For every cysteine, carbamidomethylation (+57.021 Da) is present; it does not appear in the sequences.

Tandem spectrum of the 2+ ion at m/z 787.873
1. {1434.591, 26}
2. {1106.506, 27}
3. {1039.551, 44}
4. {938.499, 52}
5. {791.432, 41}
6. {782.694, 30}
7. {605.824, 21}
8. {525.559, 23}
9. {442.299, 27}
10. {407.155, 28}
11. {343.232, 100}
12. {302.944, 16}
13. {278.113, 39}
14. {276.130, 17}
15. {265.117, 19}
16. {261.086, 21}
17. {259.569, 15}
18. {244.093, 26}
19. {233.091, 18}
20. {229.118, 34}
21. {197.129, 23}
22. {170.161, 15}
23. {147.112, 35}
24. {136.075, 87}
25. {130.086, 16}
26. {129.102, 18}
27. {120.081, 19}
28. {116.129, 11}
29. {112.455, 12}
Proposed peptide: YNEETFGYEVPVK (99%)
Modifications: none; Molecular formula: C73H103N15O24; Share of listed intensity explained: 71%; Bonds covered: 8 of 12; From protein: Malectin (Mlec, Q6ZQI3); Taxon: Mus musculus; Neutral mass: 1573.731 Da; Residues the ladder does not order: Y1-N2, G7-E9, P11-V12
Fragment matches:
- immonium F, 120.081
- y1-H2O, 129.102
- y1-NH3, 130.086
- immonium Y, 136.075
- y1, 147.112
- VP internal, 197.129
- EV internal, 229.118
- NE internal, 244.093
- b2-NH3, 261.086
- b2, 278.113
- y3, 343.232
- b3, 407.155
- y4, 442.299
- y7, 791.432
- y8, 938.499
- y9, 1039.551

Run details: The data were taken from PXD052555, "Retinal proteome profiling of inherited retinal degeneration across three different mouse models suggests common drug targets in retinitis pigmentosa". Sample species: Mus musculus. Sample details: material: retina; genotype: Pde6b rd10 homozygous; health: retinitis pigmentosa model; time: postnatal day 38; setting: dark rearing to postnatal day 28, then cyclic light rearing for 9 days; sex: male. Proteolytic enzyme: trypsin. Fragmentation by HCD; spectra measured on Q Exactive.